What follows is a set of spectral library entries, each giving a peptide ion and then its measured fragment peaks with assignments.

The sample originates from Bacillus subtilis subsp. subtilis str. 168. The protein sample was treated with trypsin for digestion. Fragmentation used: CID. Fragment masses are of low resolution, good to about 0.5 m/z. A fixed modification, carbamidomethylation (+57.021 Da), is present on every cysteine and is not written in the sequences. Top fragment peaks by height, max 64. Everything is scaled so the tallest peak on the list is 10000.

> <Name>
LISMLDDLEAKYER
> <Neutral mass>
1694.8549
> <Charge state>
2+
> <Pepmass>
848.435
1470.87 ... 977 y_12 13C
1469.84 ... 1805 y_12
1382.92 ... 481
1365.76 ... 702 y_11-NH3
1252.77 ... 803 y_10 13C
1251.73 ... 2357 y_10
1139.64 ... 2031 y_9 13C
1138.62 ... 4124 y_9
1121.59 ... 407
1120.62 ... 515 y_9-H2O
1059.72 ... 2186
1024.69 ... 1438 y_8 13C
1023.61 ... 2476 y_8
1022.15 ... 343
1013.55 ... 323 b_9-NH3
992.27 ... 478
991.35 ... 1321
989.61 ... 552
988.57 ... 1215
969.42 ... 405
917.61 ... 315
909.52 ... 667 y_7 13C
908.58 ... 2462 y_7
899.55 ... 373
883.42 ... 305
839.67 ... 903
838.77 ... 992
831.21 ... 712
830.32 ... 522
829.41 ... 456
805.18 ... 309
796.54 ... 723 y_6 13C
795.48 ... 2009 y_6
792.28 ... 1179 y_13++
788.54 ... 681 b_7
770.40 ... 611 b_7-H2O
757.59 ... 297
735.60 ... 10000 y_12++
732.80 ... 572
726.55 ... 842 y_12-H2O++
717.47 ... 395
716.46 ... 839
699.52 ... 312
698.43 ... 663
692.12 ... 1487 y_11++
683.54 ... 1544
680.45 ... 320
673.48 ... 328 b_6
667.44 ... 868 y_5 13C
666.42 ... 2832 y_5
661.24 ... 531
657.25 ... 374
656.15 ... 302
655.34 ... 410 b_6-H2O
626.96 ... 335
626.35 ... 884 y_10++
595.37 ... 1028 y_4
569.67 ... 375
544.30 ... 347
467.31 ... 1382 y_3
445.21 ... 322 b_4
427.23 ... 371 b_4-H2O
417.32 ... 306 a_4
314.18 ... 522 b_3
Chance of being right: 99%